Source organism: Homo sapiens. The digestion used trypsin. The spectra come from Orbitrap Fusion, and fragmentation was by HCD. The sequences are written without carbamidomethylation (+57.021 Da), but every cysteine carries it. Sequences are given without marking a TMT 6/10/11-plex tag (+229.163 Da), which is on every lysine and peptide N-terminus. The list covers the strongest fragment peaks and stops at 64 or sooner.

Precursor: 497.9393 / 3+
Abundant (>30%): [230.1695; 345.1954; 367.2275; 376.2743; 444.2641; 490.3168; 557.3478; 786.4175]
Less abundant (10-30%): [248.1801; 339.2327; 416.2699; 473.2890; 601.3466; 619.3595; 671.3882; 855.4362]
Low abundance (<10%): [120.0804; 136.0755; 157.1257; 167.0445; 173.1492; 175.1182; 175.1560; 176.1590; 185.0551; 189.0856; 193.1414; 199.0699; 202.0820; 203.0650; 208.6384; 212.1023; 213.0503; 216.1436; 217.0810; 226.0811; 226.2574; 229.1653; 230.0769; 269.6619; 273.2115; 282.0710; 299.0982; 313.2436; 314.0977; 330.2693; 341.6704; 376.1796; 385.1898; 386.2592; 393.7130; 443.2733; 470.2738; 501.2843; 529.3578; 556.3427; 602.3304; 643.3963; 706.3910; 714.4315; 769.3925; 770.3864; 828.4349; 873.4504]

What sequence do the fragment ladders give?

Precursor neutral mass is 1490.796 Da (m/z 497.9393, charge state 3+).

y ions read from the C-terminal end; the starting point is water plus a proton (19.018):
y1 376.2743: +357.2565 = K(+229.16)
y2 490.3168: +114.0425 = N
y3 619.3595: +129.0427 = E
y4 706.3910: +87.0315 = S
Mass difference, last y ion to MH+: 785.41 = an open gap

Start at 1.007 (a proton) and follow the b series from the N-terminus:
b1 345.1954: +344.1881 = D with the terminal +229.16
b2 444.2641: +99.0687 = V
b3 557.3478: +113.0837 = L/I
b4 671.3882: +114.0404 = N
b5 786.4175: +115.0293 = D
b6 873.4504: +87.0329 = S
Final b -> MH+ less water: 600.34 = an open gap

DVLNDSENK matches; calculated mass 1490.798 Da. The steps do not tell L from I, so the letters chosen there are not shown by the ladders.

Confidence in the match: 99%
Peak assignments:
- int. DS-18, 185.0551
- int. SE-28, 189.0856
- int. SE-18, 199.0699
- int. ND-28, 202.0820
- int. DS, 203.0650
- int. SE, 217.0810
- int. ND, 230.0769
- intact tag, 230.1695
- b1, 345.1954
- y1, 376.2743
- a2, 416.2699
- b2, 444.2641
- y2-17, 473.2890
- y2, 490.3168
- a3, 529.3578
- b3, 557.3478
- y3-18, 601.3466
- y3-17, 602.3304
- y3, 619.3595
- a4, 643.3963
- b4, 671.3882
- y4, 706.3910
- b5-17, 769.3925
- b5, 786.4175
- b6-18, 855.4362
- b6, 873.4504